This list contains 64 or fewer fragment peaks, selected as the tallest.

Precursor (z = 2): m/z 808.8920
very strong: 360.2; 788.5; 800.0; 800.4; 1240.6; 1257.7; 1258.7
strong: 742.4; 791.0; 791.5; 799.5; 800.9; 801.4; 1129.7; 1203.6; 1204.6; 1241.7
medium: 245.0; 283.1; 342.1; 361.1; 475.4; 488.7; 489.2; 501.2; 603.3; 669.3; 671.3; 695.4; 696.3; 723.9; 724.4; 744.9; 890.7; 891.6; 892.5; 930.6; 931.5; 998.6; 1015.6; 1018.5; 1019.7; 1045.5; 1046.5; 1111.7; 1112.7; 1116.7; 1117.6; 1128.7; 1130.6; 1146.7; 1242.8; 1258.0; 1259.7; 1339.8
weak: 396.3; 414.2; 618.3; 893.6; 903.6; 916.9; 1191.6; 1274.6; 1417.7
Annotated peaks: y3 at 360.2 | y4 at 489.2 | y8 at 930.6 | y9 at 1045.5 | y10 at 1116.7 | y11 at 1203.6 | y13 at 1417.7 | y14 2+ at 744.9 | b4 at 414.2 | b5 at 501.2 | b8 at 788.5 | b10 at 1015.6 | b11 at 1128.7 | b12 at 1257.7 | b14 2+ at 742.4 | y3-H2O at 342.1 | b3-H2O at 283.1 | b4-H2O at 396.3 | b7-H2O at 669.3 | b10-NH3 at 998.6 | b11-NH3 at 1111.7 | b12-NH3 at 1240.6 | p-H2O 2+ at 800.0 | y3 13C at 361.1 | y9 13C at 1046.5 | y11 13C at 1204.6 | b12-NH3 13C at 1241.7
Sequence: QATISADTARIEPED
Conf.: very high, 99%
Modifications: none
Elemental formula: C66H109N19O28
Intensity explained: 52%
Bonds covered: 11 of 14
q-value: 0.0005
From protein: Uncharacterized protein (BAE27_01675, A0A1E7YQJ6)
Protein positions: 56-70
Protein's organism: Acidithiobacillus caldus
Measured neutral mass: 1615.769 Da
Stretches of unproven order: T3-I4, A9-R10, P13-E14

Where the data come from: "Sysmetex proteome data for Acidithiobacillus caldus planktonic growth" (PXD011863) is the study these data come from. Taxon: Acidithiobacillus caldus. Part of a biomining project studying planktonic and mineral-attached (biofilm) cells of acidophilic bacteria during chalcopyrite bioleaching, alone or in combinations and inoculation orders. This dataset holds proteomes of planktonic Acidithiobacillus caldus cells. Protease used: trypsin. For these measurements the instrument was LTQ Orbitrap Elite. The fragment scans are low resolution (about ±0.5 m/z).